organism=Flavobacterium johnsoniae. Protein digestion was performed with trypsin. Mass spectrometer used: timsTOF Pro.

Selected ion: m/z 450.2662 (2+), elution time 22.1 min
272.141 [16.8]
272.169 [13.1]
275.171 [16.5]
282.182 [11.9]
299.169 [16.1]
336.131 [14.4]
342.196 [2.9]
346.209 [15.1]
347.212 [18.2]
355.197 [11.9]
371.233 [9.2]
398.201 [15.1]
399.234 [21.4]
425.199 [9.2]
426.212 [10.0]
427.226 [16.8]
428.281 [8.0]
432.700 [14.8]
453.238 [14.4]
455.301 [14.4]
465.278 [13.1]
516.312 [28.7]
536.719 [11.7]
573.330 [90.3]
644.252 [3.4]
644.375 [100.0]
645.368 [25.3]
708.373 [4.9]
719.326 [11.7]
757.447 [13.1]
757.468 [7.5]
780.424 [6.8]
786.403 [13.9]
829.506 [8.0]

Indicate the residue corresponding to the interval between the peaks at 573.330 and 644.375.
Observed difference: 71.045. Matching residue: alanine (A). Residue mass: 71.037.

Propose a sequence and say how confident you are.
{"AAIAGGIAGAK": "near certain"}

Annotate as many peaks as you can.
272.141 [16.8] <none>
272.169 [13.1] <none>
275.171 [16.5] <y3+>
282.182 [11.9] <none>
299.169 [16.1] <int(IAGG)>
336.131 [14.4] <none>
342.196 [2.9] <none>
346.209 [15.1] <y4+>
347.212 [18.2] <none>
355.197 [11.9] <none>
371.233 [9.2] <none>
398.201 [15.1] <none>
399.234 [21.4] <none>
425.199 [9.2] <none>
426.212 [10.0] <none>
427.226 [16.8] <none>
428.281 [8.0] <none>
432.700 [14.8] <none>
453.238 [14.4] <none>
455.301 [14.4] <none>
465.278 [13.1] <none>
516.312 [28.7] <y6+>
536.719 [11.7] <none>
573.330 [90.3] <y7+>
644.252 [3.4] <none>
644.375 [100.0] <y8+>
645.368 [25.3] <none>
708.373 [4.9] <none>
719.326 [11.7] <none>
757.447 [13.1] <y9+>
757.468 [7.5] <none>
780.424 [6.8] <none>
786.403 [13.9] <none>
829.506 [8.0] <none>

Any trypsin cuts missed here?
None.